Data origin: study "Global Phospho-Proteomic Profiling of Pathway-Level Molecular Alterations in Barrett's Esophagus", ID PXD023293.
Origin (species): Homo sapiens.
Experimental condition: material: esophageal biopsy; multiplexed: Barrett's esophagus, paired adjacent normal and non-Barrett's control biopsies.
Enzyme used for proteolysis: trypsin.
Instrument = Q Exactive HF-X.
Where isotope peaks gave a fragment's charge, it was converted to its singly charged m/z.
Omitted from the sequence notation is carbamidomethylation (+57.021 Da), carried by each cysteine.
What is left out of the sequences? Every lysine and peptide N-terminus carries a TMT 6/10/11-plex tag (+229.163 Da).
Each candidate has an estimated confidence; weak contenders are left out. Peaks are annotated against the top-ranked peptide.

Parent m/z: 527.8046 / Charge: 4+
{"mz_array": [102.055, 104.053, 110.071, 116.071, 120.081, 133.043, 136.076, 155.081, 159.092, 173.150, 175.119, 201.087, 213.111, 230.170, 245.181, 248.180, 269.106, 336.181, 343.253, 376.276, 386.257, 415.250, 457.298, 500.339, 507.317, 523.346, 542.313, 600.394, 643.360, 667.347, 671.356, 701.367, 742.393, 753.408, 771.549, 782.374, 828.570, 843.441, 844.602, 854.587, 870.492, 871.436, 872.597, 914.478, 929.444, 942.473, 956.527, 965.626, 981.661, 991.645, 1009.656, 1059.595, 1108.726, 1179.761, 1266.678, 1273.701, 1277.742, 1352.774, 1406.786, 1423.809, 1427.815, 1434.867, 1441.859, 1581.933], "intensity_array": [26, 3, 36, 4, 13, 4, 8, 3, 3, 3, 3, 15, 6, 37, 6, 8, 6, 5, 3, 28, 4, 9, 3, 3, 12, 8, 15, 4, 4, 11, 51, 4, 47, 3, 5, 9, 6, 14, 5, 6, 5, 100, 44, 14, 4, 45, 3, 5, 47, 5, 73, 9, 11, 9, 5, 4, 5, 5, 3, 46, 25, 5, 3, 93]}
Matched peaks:
  376.276 y1
  507.317 y2
  667.347 y3
  782.374 y4
  929.444 y5
  343.253 b1
  771.549 b3
  872.597 b4
  1009.656 b5
  1108.726 b6
  1179.761 b7
  1441.859 b9
  854.587 b4-18
  991.645 b5-18
  844.602 a4
  981.661 a5
  104.053 immonium M
  110.071 immonium H
  120.081 immonium F
  133.043 immonium C(cam)
  230.170 cleaved tag
Sequence: IKATHVAFDCMK
Probability: 0.99
Modifications: only the fixed ones
Molecular formula: C86[13C]12H161N20[15N]3O23S2
Calculated monoisotopic mass: 2107.1891 Da
Explained intensity: 37%
Bond coverage: 10 of 11
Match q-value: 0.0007
Protein match: 1-acyl-sn-glycerol-3-phosphate acyltransferase epsilon (AGPAT5, Q9NUQ2)
Protein positions: 208-219
Order not shown by the fragments: K2-A3